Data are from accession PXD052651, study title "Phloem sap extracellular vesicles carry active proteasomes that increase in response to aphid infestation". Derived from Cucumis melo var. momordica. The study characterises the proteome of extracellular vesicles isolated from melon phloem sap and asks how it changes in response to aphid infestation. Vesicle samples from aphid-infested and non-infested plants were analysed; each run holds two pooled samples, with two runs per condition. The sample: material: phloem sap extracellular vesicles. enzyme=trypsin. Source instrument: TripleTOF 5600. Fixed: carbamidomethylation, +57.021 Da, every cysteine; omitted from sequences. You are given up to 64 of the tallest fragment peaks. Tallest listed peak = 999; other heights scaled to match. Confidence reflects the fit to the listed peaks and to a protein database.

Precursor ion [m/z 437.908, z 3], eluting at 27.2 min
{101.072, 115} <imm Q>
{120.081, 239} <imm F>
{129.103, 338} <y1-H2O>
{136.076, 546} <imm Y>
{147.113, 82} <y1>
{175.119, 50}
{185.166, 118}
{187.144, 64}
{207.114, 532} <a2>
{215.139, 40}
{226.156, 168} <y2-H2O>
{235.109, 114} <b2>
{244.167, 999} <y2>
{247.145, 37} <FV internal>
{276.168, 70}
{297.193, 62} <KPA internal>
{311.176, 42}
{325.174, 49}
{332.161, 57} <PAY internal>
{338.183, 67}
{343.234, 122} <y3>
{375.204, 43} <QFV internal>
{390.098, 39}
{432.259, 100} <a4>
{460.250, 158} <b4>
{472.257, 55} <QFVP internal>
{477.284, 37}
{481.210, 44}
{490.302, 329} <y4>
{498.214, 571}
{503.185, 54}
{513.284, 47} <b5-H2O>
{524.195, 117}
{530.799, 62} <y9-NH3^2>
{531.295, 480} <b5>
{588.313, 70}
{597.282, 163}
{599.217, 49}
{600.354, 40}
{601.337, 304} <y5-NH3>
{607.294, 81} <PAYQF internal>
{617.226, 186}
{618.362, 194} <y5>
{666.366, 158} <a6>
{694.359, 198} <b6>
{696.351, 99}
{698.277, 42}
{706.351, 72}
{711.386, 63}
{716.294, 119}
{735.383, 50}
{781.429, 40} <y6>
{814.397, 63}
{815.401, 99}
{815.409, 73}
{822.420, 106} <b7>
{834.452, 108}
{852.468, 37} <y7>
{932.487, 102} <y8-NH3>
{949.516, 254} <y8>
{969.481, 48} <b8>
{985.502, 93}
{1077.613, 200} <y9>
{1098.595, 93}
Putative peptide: SFKPAYQFVPK - 99%
Modified residues: none; Neutral mass: 1310.702 Da; Order not shown by the fragments: S1-F2